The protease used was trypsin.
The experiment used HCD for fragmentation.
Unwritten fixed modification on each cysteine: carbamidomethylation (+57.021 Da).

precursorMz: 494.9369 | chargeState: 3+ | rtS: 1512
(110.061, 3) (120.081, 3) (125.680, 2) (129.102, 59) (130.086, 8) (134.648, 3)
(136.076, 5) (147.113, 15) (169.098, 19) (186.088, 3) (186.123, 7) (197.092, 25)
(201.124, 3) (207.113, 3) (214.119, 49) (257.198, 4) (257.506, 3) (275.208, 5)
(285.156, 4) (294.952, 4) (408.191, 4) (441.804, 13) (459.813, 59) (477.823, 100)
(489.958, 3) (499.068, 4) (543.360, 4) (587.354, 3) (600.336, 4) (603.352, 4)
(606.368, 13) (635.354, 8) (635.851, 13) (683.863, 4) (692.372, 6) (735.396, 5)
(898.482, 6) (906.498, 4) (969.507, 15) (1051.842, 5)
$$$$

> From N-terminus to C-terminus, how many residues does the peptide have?
It has 13 residues.

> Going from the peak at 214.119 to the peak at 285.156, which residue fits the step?
The spacing of 71.037 matches alanine (A), whose residue mass is 71.037.

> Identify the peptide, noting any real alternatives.
VNATKAYEM(ox)ALKK (0.99)

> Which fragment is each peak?
| m/z | ion |
|---|---|
| 129.102 | y1-H2O |
| 130.086 | y1-NH3 |
| 136.076 | imm(Y) |
| 147.113 | y1 |
| 186.123 | a2 |
| 197.092 | b2-NH3 |
| 214.119 | b2 |
| 257.198 | y2-H2O |
| 275.208 | y2 |
| 285.156 | b3 |
| 603.352 | y11-CH4SO++ |
| 606.368 | y5 |
| 635.354 | y11++ |
| 683.863 | y12-NH3++ |
| 692.372 | y12++ |
| 735.396 | y6 |
| 898.482 | y7 |
| 969.507 | y8 |

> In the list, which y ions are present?
y1, y2, y5, y6, y7, y8, y11 and y12.

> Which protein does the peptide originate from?
Glycolipid transfer protein (GLTP, Q9NZD2), residues 126 to 138.